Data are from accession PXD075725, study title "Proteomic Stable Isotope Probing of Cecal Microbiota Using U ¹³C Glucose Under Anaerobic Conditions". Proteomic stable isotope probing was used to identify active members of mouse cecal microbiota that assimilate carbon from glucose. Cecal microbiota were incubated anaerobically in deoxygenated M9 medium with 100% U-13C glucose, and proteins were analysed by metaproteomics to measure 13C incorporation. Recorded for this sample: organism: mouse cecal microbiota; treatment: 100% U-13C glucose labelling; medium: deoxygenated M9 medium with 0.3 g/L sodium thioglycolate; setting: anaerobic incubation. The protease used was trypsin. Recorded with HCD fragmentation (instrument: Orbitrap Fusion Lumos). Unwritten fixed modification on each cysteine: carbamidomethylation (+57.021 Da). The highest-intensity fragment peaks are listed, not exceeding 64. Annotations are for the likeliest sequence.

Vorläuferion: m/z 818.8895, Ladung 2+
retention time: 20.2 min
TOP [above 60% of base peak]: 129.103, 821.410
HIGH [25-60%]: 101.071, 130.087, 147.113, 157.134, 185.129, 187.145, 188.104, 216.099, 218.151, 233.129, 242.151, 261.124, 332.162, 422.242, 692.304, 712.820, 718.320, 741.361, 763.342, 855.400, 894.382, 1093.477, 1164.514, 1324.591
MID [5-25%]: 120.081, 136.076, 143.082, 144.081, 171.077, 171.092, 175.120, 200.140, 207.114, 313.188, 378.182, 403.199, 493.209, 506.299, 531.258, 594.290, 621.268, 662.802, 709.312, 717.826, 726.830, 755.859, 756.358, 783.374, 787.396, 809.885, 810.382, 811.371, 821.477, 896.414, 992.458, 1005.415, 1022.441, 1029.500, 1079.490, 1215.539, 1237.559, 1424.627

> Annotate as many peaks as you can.
147.113	y1
218.151	y2
422.242	y4
594.290	y6
741.361	y7
855.400	y8
992.458	y9
1079.490	y10
1237.559	y12
1324.591	y13
662.802	y13^2
726.830	y14^2
783.374	y15^2
185.129	b2
313.188	b3
1215.539	b12
129.103	y1-H2O
130.087	y1-NH3
200.140	y2-H2O
717.826	y14-H2O^2
718.320	y14-NH3^2
157.134	a2
809.885	p-H2O^2
810.382	p-NH3^2
101.071	Imm-Q
120.081	Imm-F

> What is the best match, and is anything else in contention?
1. ALQSGTSHNFGDGFAK [confident, 99%]

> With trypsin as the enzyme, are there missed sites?
Count: 0.